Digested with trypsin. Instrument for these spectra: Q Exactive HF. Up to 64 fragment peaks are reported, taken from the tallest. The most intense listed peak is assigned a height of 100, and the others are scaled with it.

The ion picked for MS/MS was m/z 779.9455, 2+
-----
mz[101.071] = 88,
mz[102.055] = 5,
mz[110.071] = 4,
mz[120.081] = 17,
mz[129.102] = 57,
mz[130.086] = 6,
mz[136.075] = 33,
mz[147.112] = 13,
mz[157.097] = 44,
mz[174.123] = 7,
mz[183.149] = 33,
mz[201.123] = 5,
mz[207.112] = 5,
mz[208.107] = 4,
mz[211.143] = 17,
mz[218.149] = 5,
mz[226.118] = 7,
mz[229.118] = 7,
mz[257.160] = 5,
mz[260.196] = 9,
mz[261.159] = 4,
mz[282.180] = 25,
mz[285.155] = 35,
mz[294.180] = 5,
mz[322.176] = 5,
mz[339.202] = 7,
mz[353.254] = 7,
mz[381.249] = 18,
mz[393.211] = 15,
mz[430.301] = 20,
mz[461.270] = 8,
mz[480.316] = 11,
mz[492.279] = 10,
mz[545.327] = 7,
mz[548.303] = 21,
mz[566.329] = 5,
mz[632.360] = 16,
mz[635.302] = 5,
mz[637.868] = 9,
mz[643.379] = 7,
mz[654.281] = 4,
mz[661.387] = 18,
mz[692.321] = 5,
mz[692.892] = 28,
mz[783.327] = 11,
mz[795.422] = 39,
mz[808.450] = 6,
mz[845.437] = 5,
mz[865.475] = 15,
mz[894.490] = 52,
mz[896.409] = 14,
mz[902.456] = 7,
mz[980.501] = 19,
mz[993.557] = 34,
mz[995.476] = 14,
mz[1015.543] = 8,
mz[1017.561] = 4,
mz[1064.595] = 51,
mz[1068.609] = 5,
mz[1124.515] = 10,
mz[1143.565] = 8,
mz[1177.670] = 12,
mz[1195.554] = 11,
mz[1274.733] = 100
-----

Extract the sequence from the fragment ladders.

Precursor m/z 779.9455, charge 2+, neutral mass 1557.876 Da.

y series | from C-terminus | start H2O + H+ (19.018):
y1 147.112: +128.094 = K
y2 260.196: +113.084 = L/I
y4 430.301: +170.105 = tentatively A + V, or G + L/I, order unknown
y5 545.327: +115.026 = D
y6 632.360: +87.033 = S
y7 795.422: +163.062 = Y
y8 894.490: +99.068 = V
y9 993.557: +99.067 = V
y10 1064.595: +71.038 = A
y11 1177.670: +113.075 = L/I
y12 1274.733: +97.063 = P
Gap from the last y ion to MH+: 284.15 = tentatively Q + R, order unknown

The b-ion series, read from the N-terminus, with a start of 1.007 (one proton):
b? 157.097: +156.090 = tentatively R, or G + V, order unknown
b? 285.155: +128.058 = Q
b? 566.329: +281.174 = a stretch of undetermined residues

From these steps alone: [gap 156.090]QPLAVVYSD[gap 170.105]LK. Leu and Ile weigh the same, so both are written L.

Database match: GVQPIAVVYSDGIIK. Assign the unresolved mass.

156.090: GV, 156.090 by calculation
170.105: GI, 170.106 by calculation
Its calculated mass is 1557.877 Da, and the precursor gives 1557.876.

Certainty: very high
Fragment matches: 147.112: y1, 260.196: y2, 430.301: y4, 545.327: y5, 632.360: y6, 795.422: y7, 894.490: y8, 993.557: y9, 1064.595: y10, 1177.670: y11, 1274.733: y12, 637.868: y12++, 157.097: b2, 285.155: b3, 566.329: b6, 130.086: y1-NH3, 692.892: y13-H2O++, 129.102: a2, 257.160: a3, 183.149: int PI-CO, 211.143: int PI, 226.118: int QP, 282.180: int PIA, 339.202: int QPI, 381.249: int PIAV, 480.316: int PIAVV, 643.379: int PIAVVY, 101.071: immonium Q, 136.075: immonium Y